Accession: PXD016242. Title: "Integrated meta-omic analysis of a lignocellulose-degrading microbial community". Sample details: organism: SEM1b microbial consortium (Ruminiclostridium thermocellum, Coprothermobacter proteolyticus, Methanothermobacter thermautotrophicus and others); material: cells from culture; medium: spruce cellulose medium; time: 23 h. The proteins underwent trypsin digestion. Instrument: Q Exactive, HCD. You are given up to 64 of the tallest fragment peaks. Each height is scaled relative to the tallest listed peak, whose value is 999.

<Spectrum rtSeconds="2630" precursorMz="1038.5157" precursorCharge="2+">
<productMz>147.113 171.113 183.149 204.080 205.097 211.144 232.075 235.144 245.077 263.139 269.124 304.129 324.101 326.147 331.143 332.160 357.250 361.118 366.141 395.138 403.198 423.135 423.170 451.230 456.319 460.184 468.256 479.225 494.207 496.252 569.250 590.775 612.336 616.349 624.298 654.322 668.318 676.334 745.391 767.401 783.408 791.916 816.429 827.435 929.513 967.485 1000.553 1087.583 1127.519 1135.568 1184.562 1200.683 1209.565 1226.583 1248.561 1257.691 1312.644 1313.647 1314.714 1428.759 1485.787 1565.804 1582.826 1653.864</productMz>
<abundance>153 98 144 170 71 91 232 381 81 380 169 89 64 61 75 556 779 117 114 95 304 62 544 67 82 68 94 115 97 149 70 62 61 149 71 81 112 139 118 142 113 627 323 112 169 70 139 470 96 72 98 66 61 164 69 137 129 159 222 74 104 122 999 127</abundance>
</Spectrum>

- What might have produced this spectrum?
  VYC(cam)APGNGGISAIAEC(cam)VPIK
Confidence: very high

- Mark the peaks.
  147.11 -> y1; 357.25 -> y3; 456.32 -> y4; 616.35 -> y5; 745.39 -> y6; 816.43 -> y7; 929.51 -> y8; 1000.55 -> y9; 1087.58 -> y10; 1257.69 -> y12; 1314.71 -> y13; 1428.76 -> y14; 1485.79 -> y15; 1582.83 -> y16; 791.92 -> y16++; 1653.86 -> y17; 827.44 -> y17++; 263.14 -> b2; 423.17 -> b3; 494.21 -> b4; 1565.80 -> y16-NH3; 783.41 -> y16-NH3++; 235.14 -> a2; 171.11 -> int GI; 183.15 -> int PI-CO; 204.08 -> int C(cam)A-CO; 211.14 -> int PI; 232.08 -> int C(cam)A; 269.12 -> int PGN; 324.10 -> int YC(cam); 326.15 -> int PGNG; 361.12 -> int AEC(cam); 395.14 -> int YC(cam)A; 460.18 -> int AEC(cam)V; 496.25 -> int PGNGGI

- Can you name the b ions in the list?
  b2, b3 and b4.

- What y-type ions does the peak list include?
  y1, y3, y4, y5, y6, y7, y8, y9, y10, y12, y13, y14, y15, y16 and y17.

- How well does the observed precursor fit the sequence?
  Compared with the calculated m/z (1038.5163), the error amounts to -0.5 ppm.